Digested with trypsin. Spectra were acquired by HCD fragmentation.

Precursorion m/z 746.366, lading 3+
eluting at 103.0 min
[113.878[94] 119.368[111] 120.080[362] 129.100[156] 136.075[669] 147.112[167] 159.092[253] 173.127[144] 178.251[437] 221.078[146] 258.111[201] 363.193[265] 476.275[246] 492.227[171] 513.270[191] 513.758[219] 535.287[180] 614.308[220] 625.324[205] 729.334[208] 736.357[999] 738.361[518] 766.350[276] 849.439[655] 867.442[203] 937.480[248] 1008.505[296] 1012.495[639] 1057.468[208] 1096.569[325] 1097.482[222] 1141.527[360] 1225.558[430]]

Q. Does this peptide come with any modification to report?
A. Yes, namely oxidation on M5.

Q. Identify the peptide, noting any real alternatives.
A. ILNHM[+15.9949]IETGAEYIMELTDK - 99%

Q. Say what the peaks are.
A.
136.075 → imm(Y)
147.112 → y1
258.111 → internal-GAE
363.193 → y3
476.275 → y4
625.324 → b5
736.357 → y6
849.439 → y7
867.442 → b7
1012.495 → y8
1141.527 → y9

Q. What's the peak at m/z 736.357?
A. m/z 736.357 is identified as y6, representing the last 6 residues (MELTDK), charge 1+.

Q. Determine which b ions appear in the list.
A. b5 and b7.

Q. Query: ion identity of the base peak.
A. For m/z 736.357, the assignment is y6: the last 6 residues (MELTDK), charge 1+.